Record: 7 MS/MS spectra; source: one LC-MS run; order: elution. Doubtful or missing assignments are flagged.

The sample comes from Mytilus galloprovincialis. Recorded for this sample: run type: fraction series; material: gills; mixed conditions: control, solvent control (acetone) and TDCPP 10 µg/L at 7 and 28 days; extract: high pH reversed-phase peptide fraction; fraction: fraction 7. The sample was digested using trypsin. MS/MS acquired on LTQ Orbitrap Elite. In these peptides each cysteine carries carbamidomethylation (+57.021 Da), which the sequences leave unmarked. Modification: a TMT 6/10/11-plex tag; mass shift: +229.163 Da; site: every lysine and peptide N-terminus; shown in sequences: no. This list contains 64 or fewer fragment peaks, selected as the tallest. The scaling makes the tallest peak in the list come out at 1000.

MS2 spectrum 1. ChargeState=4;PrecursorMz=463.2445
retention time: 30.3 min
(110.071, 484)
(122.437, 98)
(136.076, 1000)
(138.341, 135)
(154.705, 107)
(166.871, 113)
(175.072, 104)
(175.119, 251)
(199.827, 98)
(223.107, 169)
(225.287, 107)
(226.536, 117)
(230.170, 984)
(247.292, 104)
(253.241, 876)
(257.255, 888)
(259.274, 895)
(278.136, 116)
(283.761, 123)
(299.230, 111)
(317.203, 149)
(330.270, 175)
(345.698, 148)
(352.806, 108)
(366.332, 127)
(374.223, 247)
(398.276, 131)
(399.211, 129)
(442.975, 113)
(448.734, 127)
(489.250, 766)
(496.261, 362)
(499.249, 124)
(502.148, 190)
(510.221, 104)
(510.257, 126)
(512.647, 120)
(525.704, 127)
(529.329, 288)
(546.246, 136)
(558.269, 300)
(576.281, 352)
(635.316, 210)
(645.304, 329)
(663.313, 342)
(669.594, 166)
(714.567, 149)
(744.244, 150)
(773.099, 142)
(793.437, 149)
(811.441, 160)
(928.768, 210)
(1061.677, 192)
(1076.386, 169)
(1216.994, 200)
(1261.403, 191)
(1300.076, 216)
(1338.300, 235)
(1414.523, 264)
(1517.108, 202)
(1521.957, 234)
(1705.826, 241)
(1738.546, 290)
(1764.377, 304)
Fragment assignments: 136.076: immonium Y | 230.170: whole tag | 489.250: b3 | 110.071: immonium H | 496.261: y4 | 576.281: b4 | 663.313: b5 | 645.304: b5-H2O | 558.269: b4-H2O | 529.329: int GNK | 175.119: y1 | 374.223: b2 | 635.316: a5 | 317.203: b1 | 399.211: y3
Candidates:
#1 SGN[Deamidated]SSYGNKPHSR - 0.99
Molecular formula: C72[13C]8H126N22[15N]2O26 | Calculated mass: 1848.9484 Da | Mass error: +0.3 ppm | Intensity explained: 39% | Cleavages seen: 8 of 12 | Protein match: IF rod domain-containing protein (MGAL_10B045472, A0A8B6FYZ0) | Order not shown by the fragments: Y6-K9, H11-S12

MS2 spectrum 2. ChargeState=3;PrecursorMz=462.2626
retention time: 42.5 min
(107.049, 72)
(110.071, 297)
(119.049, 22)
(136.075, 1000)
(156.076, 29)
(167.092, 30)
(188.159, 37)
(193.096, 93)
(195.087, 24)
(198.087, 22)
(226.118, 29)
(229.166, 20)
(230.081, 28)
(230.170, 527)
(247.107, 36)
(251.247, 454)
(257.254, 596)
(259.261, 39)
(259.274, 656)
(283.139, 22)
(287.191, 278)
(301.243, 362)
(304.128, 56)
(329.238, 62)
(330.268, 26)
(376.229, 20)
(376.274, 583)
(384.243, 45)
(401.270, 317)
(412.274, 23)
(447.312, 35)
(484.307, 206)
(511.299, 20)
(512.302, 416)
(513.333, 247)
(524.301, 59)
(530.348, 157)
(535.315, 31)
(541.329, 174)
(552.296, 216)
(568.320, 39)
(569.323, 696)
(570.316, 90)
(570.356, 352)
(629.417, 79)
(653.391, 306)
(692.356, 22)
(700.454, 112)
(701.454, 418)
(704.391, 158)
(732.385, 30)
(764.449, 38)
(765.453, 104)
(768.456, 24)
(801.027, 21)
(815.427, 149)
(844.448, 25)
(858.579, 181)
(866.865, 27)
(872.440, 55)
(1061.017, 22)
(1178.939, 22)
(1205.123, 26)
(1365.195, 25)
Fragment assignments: 136.075: immonium Y | 569.323: b4 | 376.274: y1 | 230.170: whole tag | 512.302: b3 | 570.356: y3 | 653.391: y4 | 110.071: immonium H | 287.191: b1 | 513.333: y2 | 552.296: b4-NH3 | 484.307: a3 | 541.329: a4 | 704.391: a5 | 815.427: b6 | 304.128: int GYT[Dehydrated] | 872.440: b7 | 384.243: b2 | 247.107: int YT[Dehydrated] | 732.385: b5 | 167.092: int GH-CO | 226.118: int PQ | 844.448: a7 | 195.087: int GH | 283.139: int PQG
Candidates:
#1 GPQGYT[Dehydrated]GHK - 0.90
Molecular formula: C57[13C]8H99N15[15N]2O16 | Calculated mass: 1383.7665 Da | Mass error: -0.4 ppm | Intensity explained: 57% | Cleavages seen: 8 of 8 | Protein match: Uncharacterized protein (MGAL_10B003274, A0A8B6EZW5) | Order not shown by the fragments: none

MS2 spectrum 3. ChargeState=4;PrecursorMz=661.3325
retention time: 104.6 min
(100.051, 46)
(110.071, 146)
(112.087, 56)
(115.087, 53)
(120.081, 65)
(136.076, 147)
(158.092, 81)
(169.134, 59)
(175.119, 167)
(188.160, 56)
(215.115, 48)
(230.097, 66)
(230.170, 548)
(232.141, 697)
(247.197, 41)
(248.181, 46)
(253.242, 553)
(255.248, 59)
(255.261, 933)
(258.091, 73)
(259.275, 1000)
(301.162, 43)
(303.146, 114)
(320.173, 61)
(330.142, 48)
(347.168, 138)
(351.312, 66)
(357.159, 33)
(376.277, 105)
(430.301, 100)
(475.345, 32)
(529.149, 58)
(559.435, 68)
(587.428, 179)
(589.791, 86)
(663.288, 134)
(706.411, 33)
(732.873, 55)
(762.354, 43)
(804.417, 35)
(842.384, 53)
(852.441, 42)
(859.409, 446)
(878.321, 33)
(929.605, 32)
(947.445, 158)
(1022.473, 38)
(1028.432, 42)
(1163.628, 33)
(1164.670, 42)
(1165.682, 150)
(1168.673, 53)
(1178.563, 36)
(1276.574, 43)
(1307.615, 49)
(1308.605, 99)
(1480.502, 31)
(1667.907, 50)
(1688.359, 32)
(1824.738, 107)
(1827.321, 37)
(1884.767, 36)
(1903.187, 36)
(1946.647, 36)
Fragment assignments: 232.141: y2 | 230.170: whole tag | 859.409: y8 | 587.428: b1 | 175.119: y1 | 136.076: immonium Y | 347.168: y3 | 663.288: y6 | 589.791: y10(2+) | 158.092: y1-NH3 | 559.435: a1 | 112.087: immonium R-NH3 | 732.873: b8(2+) | 842.384: y8-NH3 | 215.115: y2-NH3 | 330.142: y3-NH3 | 762.354: y7 | 1276.574: y11-NH3 | 1178.563: y10 | 357.159: int PVC
Candidates:
#1 KPCLCTMDYRPVCGVN[Deamidated]GR - 0.90
Molecular formula: C105[13C]8H186N30[15N]2O32S4 | Calculated mass: 2641.3003 Da | Mass error: +0.2 ppm | Intensity explained: 38% | Cleavages seen: 8 of 17 | Protein match: Agrin (MGAL_10B025405, A0A8B6BVN2) | Order not shown by the fragments: P2-D8, Y9-R10, C13-V15

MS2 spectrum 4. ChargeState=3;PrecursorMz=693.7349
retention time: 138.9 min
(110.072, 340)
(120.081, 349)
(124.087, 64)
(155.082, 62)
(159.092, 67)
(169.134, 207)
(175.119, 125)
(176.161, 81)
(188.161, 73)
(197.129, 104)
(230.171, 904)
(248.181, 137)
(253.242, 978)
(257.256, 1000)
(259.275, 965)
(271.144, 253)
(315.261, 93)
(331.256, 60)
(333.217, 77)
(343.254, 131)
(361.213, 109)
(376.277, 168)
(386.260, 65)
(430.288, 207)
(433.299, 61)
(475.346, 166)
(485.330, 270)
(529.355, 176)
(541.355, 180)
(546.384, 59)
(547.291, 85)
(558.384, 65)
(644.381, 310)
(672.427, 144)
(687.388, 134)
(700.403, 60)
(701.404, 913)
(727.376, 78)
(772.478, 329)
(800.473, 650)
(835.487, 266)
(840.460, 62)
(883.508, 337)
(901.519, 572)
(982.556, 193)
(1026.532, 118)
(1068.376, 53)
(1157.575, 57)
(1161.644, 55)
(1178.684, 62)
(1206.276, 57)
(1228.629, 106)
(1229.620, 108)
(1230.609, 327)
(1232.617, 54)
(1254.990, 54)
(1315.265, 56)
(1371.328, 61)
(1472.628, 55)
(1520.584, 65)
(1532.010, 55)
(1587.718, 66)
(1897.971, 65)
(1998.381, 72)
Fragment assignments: 701.404: b5 | 230.171: whole tag | 800.473: b6 | 901.519: b7 | 772.478: a6 | 644.381: b4 | 430.288: b2 | 982.556: y6 | 529.355: b3 | 376.277: y1 | 475.346: y2 | 343.254: b1 | 315.261: a1 | 1178.684: y8 | 1161.644: y8-NH3
Candidates:
#1 ISVDGVTPVVYNMVK - 0.75

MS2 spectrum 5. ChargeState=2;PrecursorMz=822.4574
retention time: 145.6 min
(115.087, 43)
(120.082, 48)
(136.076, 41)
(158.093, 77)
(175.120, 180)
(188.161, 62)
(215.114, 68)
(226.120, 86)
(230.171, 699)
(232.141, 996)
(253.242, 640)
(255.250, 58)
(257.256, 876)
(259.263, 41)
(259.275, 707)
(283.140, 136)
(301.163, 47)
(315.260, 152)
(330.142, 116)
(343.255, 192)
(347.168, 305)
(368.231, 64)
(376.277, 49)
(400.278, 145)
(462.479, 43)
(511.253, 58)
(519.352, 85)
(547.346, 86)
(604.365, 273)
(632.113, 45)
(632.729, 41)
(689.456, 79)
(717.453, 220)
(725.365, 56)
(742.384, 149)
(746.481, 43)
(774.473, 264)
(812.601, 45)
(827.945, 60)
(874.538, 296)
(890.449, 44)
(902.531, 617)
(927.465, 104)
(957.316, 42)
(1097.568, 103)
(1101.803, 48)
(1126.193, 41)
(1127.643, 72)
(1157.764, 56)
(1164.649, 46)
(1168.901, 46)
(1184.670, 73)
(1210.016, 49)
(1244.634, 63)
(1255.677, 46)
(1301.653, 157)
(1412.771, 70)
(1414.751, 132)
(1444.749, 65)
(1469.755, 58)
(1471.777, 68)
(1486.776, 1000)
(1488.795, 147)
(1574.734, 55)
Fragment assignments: 232.141: y2 | 230.171: whole tag | 902.531: b7 | 347.168: y3 | 874.538: a7 | 604.365: b4 | 774.473: b6 | 717.453: b5 | 343.255: b1 | 175.120: y1 | 1301.653: y13 | 315.260: a1 | 742.384: y7 | 400.278: b2 | 283.140: int GQP | 330.142: y3-NH3 | 927.465: y9 | 1097.568: y11 | 547.346: b3 | 226.120: int QP | 519.352: a3 | 689.456: a5 | 158.093: y1-NH3 | 1184.670: b10 | 1127.643: b9 | 1412.771: b12 | 215.114: y2-NH3 | 1244.634: y12 | 511.253: int PQGIN[Deamidated] | 725.365: y7-NH3 | 120.082: immonium F | 746.481: a6
Candidates:
#1 LGFGLGQPQGIN[Deamidated]GR - 0.99
Molecular formula: C70[13C]4H119N20[15N]O21 | Calculated mass: 1642.8994 Da | Mass error: +0.5 ppm | Intensity explained: 56% | Cleavages seen: 12 of 13 | Protein match: UPAR/Ly6 domain-containing protein (MGAL_10B074742, A0A8B6CRP3) | Order not shown by the fragments: P8-Q9

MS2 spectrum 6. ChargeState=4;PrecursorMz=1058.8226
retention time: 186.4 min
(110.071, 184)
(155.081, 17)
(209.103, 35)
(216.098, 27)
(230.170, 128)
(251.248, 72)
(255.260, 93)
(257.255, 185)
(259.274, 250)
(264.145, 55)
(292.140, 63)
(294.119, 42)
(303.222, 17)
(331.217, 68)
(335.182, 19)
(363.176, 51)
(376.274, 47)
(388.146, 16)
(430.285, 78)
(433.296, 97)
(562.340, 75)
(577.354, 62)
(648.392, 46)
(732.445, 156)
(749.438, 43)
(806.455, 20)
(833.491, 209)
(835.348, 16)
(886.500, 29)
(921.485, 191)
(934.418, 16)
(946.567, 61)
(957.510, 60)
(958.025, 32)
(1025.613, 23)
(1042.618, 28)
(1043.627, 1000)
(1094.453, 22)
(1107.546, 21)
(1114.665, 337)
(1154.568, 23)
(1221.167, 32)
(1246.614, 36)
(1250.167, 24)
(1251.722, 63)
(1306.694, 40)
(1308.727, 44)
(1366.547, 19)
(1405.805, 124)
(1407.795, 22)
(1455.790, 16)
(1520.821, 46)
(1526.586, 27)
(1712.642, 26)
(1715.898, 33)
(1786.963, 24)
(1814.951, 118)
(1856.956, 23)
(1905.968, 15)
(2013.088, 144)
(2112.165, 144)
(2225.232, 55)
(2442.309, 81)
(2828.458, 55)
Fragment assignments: 1043.627: y8 | 1114.665: y9 | 833.491: y6 | 921.485: b7 | 110.071: immonium H | 732.445: y5 | 2013.088: b18 | 2112.165: b19 | 230.170: whole tag | 1405.805: y12 | 1814.951: b16 | 433.296: y2 | 430.285: b2 | 562.340: y3 | 331.217: b1 | 1251.722: y10 | 292.140: int PGH | 577.354: b3 | 946.567: y7 | 957.510: b17(2+) | 2225.232: b20 | 363.176: int PGHA | 376.274: y1 | 648.392: b4 | 749.438: b5 | 1306.694: b24(2+) | 1246.614: b10-NH3 | 209.103: int HA | 1715.898: b15 | 1221.167: b22(2+) | 216.098: int NT | 1786.963: a16 | 1025.613: y8-H2O | 1107.546: b9 | 806.455: b6 | 303.222: a1 | 155.081: int PG | 388.146: int TDGN
Candidates:
#1 TVFATGN[Deamidated]GERPGIANVVVVLTDGNTNPGHAPITGLEGK - 0.99
Molecular formula: C180[13C]8H305N49[15N]2O59 | Calculated mass: 4231.2643 Da | Mass error: -0.7 ppm | Intensity explained: 76% | Cleavages seen: 26 of 37 | Order not shown by the fragments: G8-E9, R10-N15, T21-D22, G23-N24, T25-N26, P27-G28, G34-L35

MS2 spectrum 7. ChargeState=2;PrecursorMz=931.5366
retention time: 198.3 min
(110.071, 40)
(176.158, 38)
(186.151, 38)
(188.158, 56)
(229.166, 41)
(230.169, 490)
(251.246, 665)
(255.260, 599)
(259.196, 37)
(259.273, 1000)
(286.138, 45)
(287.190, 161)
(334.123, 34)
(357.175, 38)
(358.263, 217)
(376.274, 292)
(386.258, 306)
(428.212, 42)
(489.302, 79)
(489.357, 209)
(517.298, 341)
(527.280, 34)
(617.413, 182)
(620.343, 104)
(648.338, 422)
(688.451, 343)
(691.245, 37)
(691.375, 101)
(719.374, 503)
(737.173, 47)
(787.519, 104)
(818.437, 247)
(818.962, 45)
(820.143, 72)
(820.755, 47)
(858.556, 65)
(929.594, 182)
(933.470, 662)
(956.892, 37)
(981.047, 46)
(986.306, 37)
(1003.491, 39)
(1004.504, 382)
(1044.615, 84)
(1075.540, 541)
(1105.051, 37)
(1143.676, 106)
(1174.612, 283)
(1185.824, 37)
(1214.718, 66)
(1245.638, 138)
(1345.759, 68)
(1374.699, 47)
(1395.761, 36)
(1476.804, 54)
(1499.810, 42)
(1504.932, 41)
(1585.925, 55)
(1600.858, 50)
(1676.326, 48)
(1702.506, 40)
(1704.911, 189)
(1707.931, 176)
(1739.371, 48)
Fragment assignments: 933.470: b7 | 1075.540: b9 | 719.374: b5 | 230.169: whole tag | 648.338: b4 | 1004.504: b8 | 688.451: y4 | 517.298: b3 | 386.258: b2 | 376.274: y1 | 1174.612: b10 | 818.437: b6 | 358.263: a2 | 489.357: y2 | 617.413: y3 | 929.594: y7 | 287.190: b1 | 1245.638: b11 | 1143.676: y9 | 787.519: y5 | 620.343: a4 | 691.375: a5 | 1044.615: y8 | 489.302: a3 | 1345.759: y11 | 1214.718: y10 | 858.556: y6 | 1476.804: y12 | 286.138: int AVD | 357.175: int AVDA | 259.196: a1 | 334.123: int MMA
Candidates:
#1 GVMMAVDAAVAQLK - 0.75